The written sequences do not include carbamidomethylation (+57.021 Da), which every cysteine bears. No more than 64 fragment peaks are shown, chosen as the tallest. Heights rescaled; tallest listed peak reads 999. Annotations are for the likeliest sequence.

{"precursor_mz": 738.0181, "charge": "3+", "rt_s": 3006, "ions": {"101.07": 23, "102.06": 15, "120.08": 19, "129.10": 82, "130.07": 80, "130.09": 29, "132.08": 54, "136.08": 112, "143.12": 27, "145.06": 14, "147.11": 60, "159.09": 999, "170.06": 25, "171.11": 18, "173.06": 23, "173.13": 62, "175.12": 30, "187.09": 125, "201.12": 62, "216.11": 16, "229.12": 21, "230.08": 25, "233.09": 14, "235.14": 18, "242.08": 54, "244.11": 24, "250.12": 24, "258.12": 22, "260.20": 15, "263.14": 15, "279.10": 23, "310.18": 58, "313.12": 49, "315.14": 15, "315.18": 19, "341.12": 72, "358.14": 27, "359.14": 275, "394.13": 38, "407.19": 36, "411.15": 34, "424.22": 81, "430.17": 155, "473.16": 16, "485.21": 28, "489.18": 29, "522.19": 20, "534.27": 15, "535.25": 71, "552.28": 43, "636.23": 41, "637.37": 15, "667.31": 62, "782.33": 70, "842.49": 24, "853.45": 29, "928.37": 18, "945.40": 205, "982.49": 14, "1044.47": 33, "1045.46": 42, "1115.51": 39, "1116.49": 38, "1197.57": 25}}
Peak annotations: y1 at 175.12 | y5 at 637.37 | y7 at 853.45 | y8 at 982.49 | y11 at 1197.57 | b2 at 229.12 | y5-H2O++ at 310.18 | a2 at 201.12 | imm E at 102.06 | imm F at 120.08
Potential peptides:
- VETAGDGTANVSGAESEFTTIR - strong
Precursor mass error: +1.5 ppm
Matched intensity: 7%
Bonds covered: 6 of 21
Precursor neutral mass: 2211.032 Da

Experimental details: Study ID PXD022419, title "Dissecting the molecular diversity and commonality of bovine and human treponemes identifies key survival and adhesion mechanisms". Proteins were proteolysed with trypsin. Acquisition was done on Q Exactive.